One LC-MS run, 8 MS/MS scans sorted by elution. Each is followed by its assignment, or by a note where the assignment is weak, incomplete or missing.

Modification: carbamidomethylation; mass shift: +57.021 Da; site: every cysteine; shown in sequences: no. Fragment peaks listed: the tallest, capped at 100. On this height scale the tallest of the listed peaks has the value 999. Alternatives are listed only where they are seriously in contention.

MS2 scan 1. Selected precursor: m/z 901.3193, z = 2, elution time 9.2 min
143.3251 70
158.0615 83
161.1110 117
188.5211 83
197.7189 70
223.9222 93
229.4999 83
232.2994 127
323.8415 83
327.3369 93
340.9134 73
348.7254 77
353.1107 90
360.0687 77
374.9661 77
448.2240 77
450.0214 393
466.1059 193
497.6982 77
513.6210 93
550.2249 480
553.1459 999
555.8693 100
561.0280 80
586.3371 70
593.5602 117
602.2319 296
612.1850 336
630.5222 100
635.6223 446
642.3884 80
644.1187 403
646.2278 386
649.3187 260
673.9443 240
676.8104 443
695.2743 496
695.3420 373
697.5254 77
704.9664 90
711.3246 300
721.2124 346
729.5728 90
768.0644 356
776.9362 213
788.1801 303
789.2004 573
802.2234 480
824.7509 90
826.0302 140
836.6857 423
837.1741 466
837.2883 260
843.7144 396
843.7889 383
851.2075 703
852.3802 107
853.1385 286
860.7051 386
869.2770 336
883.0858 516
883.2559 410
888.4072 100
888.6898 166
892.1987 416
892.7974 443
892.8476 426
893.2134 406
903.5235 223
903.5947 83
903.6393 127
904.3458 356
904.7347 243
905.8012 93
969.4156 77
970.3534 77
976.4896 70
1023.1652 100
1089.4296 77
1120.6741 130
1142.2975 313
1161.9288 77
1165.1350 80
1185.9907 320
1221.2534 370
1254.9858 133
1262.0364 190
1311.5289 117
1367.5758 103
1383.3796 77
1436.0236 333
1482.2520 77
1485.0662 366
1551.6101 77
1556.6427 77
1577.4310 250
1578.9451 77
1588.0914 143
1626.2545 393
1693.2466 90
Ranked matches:
1. DY[Phospho]GHSSSRDDY[Phospho]PSR (confidence 85%)
Modifications: phosphorylation on Y2 and phosphorylation on Y11; Measured neutral mass: 1800.624 Da
Ions assigned: 602.2319 -> y4, 843.7889 -> y13^2, 553.1459 -> b4, 970.3534 -> b8, 892.7974 -> precursor-17^2

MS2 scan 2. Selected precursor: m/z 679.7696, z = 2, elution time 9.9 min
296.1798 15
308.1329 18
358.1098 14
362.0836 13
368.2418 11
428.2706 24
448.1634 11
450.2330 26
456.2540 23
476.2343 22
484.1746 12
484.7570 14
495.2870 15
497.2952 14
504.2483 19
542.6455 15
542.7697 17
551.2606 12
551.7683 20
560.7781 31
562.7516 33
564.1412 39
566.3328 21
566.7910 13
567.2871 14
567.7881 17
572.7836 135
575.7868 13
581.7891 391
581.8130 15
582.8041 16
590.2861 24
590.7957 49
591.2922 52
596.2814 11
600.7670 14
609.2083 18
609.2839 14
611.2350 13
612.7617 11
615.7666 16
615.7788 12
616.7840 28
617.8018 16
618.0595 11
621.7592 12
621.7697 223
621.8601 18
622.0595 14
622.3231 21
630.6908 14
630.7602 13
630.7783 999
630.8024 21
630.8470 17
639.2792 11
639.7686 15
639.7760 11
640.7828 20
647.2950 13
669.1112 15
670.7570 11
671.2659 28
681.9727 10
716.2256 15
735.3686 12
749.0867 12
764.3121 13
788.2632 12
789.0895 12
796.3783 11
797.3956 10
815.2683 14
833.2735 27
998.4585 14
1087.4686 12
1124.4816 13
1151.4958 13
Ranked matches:
1. HGS[Phospho]SDISS[Phospho]PRR (confidence 60%)
2. HGSS[Phospho]DISS[Phospho]PRR (confidence 15%)
3. HGSSDIS[Phospho]S[Phospho]PRR (confidence 10%)
These differ only in where the modification sits.
Protein match: BUD13 homolog (BUD13, Q9BRD0); Measured neutral mass: 1357.525 Da
Ions assigned under the best match: 428.2706 -> y3, 611.2350 -> y10^2, 362.0836 -> b3, 564.1412 -> b5, 497.2952 -> y4-98, 450.2330 -> y8-98^2, 833.2735 -> b8-98, 630.7783 -> precursor-98^2, 670.7570 -> precursor-18^2, 671.2659 -> precursor-17^2

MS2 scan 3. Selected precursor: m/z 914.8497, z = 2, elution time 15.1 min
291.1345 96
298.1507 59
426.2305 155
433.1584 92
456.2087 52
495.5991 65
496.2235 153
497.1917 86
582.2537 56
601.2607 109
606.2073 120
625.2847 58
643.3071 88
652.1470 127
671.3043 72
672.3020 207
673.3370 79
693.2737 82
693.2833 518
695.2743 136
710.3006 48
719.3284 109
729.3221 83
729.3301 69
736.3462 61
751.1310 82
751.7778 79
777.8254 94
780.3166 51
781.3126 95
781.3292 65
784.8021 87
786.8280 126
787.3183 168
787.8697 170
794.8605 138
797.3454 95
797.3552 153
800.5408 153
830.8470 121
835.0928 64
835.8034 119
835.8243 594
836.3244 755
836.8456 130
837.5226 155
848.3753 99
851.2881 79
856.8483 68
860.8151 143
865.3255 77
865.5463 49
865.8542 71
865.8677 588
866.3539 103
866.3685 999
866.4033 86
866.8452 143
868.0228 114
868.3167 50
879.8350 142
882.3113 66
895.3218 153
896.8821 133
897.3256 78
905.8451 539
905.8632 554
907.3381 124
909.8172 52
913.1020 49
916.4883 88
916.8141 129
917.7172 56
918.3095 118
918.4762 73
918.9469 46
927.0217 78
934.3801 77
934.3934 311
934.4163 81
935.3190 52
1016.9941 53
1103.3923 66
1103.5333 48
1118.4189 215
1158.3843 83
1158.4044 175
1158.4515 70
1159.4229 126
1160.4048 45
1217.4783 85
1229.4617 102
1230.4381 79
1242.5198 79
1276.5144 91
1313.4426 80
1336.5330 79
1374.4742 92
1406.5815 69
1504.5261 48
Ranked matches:
1. ASPAEGSAGS[Phospho]PGSPTCCR (confidence 90%)
Modifications: phosphorylation on S10; Protein match: Killer cell lectin-like receptor subfamily G member 2 (KLRG2, A4D1S0); Measured neutral mass: 1827.685 Da
Ions assigned: 693.2833 -> y5, 780.3166 -> y6, 934.3934 -> y8, 1158.4044 -> y10, 1229.4617 -> y11, 751.7778 -> y14^2, 835.8243 -> y16^2, 456.2087 -> b5, 671.3043 -> b8, 895.3218 -> b10, 786.8280 -> y16-98^2, 582.2537 -> b7-18, 797.3454 -> b10-98, 1118.4189 -> b13-18, 643.3071 -> a8, 865.8677 -> precursor-98^2, 905.8451 -> precursor-18^2, 836.3244 -> y16^2 13C, 866.3685 -> precursor-98^2 13C

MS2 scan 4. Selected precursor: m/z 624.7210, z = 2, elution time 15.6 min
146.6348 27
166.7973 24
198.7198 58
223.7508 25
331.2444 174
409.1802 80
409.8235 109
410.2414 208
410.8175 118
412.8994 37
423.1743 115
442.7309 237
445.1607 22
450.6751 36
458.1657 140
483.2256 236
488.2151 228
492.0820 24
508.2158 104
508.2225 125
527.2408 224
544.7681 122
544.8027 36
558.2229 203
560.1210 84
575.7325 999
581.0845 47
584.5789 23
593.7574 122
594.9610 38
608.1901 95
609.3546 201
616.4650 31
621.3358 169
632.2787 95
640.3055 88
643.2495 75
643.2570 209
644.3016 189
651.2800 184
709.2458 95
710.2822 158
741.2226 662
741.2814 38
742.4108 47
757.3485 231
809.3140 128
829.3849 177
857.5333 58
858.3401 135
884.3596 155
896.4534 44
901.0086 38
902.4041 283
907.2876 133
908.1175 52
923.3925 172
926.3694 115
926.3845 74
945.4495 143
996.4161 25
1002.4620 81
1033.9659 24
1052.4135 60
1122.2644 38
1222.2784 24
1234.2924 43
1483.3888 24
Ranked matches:
1. S[Phospho]HSFSDPS[Phospho]PK (confidence 70%)
2. SHS[Phospho]FSDPS[Phospho]PK (confidence 20%)
These differ only in where the modification sits.
Measured neutral mass: 1247.427 Da
Ions assigned under the best match: 508.2158 -> y4, 710.2822 -> y6, 741.2226 -> b6, 410.2414 -> y4-98, 926.3694 -> y8-18, 608.1901 -> b5-18, 643.2495 -> b6-98, 907.2876 -> b8-98, 575.7325 -> precursor-98^2

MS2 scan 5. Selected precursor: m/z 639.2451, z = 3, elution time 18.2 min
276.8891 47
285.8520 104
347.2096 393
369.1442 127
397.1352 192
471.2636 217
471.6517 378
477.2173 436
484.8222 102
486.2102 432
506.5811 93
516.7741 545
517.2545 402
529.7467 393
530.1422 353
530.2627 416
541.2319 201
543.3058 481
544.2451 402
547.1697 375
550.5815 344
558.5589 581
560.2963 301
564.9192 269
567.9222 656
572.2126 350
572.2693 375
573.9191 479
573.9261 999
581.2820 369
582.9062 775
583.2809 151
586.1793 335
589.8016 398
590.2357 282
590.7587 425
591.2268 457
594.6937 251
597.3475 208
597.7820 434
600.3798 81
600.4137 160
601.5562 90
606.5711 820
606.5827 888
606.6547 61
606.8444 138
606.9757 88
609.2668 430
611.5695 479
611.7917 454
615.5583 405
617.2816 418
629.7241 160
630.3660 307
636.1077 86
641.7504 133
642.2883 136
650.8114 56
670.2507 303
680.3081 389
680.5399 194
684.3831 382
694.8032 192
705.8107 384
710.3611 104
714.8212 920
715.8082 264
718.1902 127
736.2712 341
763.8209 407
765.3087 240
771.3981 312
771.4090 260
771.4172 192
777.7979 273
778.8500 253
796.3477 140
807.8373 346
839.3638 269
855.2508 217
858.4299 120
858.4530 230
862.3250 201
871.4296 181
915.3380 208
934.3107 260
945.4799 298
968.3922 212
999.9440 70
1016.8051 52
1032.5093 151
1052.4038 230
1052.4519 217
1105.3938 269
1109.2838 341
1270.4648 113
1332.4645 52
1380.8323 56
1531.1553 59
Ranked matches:
1. AGYS[Phospho]T[Phospho]DESSSSSLHATR (confidence 60%)
2. AGY[Phospho]S[Phospho]TDESSSSSLHATR (confidence 15%)
3. AGY[Phospho]ST[Phospho]DESSSSSLHATR (confidence 15%)
These differ only in where the modification sits.
Protein match: RNA-binding protein FXR2 (FXR2, P51116); Measured neutral mass: 1914.713 Da
Ions assigned under the best match: 347.2096 -> y3, 597.3475 -> y5, 684.3831 -> y6, 771.4090 -> y7, 858.4530 -> y8, 945.4799 -> y9, 1032.5093 -> y10, 581.2820 -> y11^2, 572.2693 -> y11-18^2, 680.3081 -> y13-98^2, 763.8209 -> y14-98^2, 736.2712 -> b14-98^2, 606.5827 -> precursor-98^3

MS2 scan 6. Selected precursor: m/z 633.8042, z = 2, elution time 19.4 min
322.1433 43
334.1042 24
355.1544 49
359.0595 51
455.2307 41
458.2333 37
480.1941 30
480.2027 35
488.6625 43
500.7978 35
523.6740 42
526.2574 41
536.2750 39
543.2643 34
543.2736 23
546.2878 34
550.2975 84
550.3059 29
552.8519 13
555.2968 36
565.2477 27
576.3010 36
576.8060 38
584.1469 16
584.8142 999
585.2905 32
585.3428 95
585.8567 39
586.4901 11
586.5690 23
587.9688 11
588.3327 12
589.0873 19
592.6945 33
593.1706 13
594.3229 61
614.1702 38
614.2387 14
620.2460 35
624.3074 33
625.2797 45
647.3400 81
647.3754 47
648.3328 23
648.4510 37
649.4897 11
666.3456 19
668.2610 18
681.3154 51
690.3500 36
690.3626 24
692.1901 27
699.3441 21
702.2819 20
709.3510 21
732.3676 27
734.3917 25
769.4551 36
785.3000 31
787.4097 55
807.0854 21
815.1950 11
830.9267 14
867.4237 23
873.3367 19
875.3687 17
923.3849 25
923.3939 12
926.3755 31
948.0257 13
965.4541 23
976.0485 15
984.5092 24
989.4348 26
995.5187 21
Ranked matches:
1. S[Phospho]VGRPPGPYTR (confidence 90%)
Modifications: phosphorylation on S1; Protein match: Metal-response element-binding transcription factor 2 (MTF2, Q9Y483); Measured neutral mass: 1265.594 Da
Ions assigned: 536.2750 -> y4, 690.3626 -> y6, 787.4097 -> y7, 550.3059 -> y10^2, 480.1941 -> b4, 584.8142 -> precursor-98^2, 625.2797 -> precursor-17^2

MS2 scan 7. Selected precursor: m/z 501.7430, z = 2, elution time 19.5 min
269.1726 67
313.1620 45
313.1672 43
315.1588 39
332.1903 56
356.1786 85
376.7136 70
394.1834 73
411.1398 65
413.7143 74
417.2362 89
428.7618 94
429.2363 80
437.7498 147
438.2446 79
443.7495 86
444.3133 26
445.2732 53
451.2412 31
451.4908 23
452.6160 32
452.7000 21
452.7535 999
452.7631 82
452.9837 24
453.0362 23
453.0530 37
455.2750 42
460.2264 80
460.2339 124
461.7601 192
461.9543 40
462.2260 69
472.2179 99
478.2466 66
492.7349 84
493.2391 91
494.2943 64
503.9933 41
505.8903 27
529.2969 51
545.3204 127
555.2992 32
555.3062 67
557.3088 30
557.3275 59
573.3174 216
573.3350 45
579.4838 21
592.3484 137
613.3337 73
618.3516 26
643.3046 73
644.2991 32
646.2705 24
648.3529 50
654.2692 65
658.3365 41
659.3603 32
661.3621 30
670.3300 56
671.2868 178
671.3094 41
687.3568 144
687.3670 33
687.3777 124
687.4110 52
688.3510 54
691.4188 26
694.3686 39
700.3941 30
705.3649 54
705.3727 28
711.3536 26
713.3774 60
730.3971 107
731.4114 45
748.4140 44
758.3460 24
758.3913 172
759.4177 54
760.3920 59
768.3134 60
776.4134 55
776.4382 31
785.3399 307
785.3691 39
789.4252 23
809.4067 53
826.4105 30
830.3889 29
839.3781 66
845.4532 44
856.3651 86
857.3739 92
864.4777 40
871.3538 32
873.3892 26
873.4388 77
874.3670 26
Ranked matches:
1. RSS[Phospho]FLNAK (confidence 80%)
2. RS[Phospho]SFLNAK (confidence 20%)
These differ only in where the modification sits.
Protein match: Rap guanine nucleotide exchange factor 2 (RAPGEF2, Q9Y4G8); Measured neutral mass: 1001.471 Da
Ions assigned under the best match: 332.1903 -> y3, 445.2732 -> y4, 592.3484 -> y5, 411.1398 -> b3, 671.2868 -> b5, 856.3651 -> b7, 661.3621 -> y6-98, 313.1620 -> b3-98, 460.2264 -> b4-98, 573.3174 -> b5-98, 687.3568 -> b6-98, 758.3913 -> b7-98, 452.7535 -> precursor-98^2, 492.7349 -> precursor-18^2, 493.2391 -> precursor-18^2 13C, 857.3739 -> b7 13C

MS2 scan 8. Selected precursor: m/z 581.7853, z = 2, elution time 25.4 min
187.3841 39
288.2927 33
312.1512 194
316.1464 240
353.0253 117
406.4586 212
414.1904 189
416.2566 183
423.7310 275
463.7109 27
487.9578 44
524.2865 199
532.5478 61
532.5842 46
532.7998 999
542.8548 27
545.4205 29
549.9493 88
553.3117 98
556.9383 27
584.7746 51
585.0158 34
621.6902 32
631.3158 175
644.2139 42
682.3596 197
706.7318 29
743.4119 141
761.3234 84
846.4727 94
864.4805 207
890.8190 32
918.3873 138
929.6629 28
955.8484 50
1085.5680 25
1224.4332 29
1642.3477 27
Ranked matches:
1. TVS[Phospho]LEHLQR (confidence 75%)
2. T[Phospho]VSLEHLQR (confidence 20%)
These differ only in where the modification sits.
Protein match: CDK5 regulatory subunit-associated protein 2 (CDK5RAP2, Q96SN8); Measured neutral mass: 1161.556 Da
Ions assigned under the best match: 416.2566 -> y3, 553.3117 -> y4, 682.3596 -> y5, 864.4805 -> y7-98, 532.7998 -> precursor-98^2

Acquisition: Sample organism: Homo sapiens. Recorded for this sample: strain: HEK293T; material: cell lysate; extract: TiO2 phosphopeptide enrichment. Digestion enzyme: trypsin.